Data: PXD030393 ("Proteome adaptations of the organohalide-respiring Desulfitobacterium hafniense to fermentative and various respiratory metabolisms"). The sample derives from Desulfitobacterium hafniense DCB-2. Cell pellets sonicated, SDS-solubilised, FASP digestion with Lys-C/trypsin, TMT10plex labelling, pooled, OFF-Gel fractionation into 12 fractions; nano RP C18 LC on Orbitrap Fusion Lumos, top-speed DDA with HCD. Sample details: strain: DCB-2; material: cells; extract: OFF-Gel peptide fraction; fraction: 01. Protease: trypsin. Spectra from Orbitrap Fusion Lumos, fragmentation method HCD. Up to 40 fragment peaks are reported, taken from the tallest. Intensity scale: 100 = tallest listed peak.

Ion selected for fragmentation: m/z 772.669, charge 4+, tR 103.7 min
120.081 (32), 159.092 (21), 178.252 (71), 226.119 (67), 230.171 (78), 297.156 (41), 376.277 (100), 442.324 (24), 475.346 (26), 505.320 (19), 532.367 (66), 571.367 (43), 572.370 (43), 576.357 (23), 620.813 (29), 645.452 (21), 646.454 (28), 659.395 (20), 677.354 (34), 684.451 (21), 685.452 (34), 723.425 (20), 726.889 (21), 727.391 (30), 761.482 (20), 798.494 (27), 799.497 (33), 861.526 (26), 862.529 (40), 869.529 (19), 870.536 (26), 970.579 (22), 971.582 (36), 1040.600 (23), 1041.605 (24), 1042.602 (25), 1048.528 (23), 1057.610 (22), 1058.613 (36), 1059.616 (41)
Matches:
  [TMT6plex]-EYPVQAGHELVISQDNIEIFAEK[TMT6plex], 90%
Elemental formula: C134[13C]8H221N31[15N]2O43
Source protein: Ribonucleoside-diphosphate reductase (Dhaf_0267, B8G0R6)
Measured neutral mass: 3086.647 Da
Matched peaks: [(120.081, "imm. F"), (230.171, "tag ion"), (376.277, "y1"), (505.320, "y2"), (576.357, "y3"), (620.813, "b9^2"), (677.354, "b10^2"), (723.425, "y4"), (726.889, "b11^2"), (727.391, "b11^2+i")]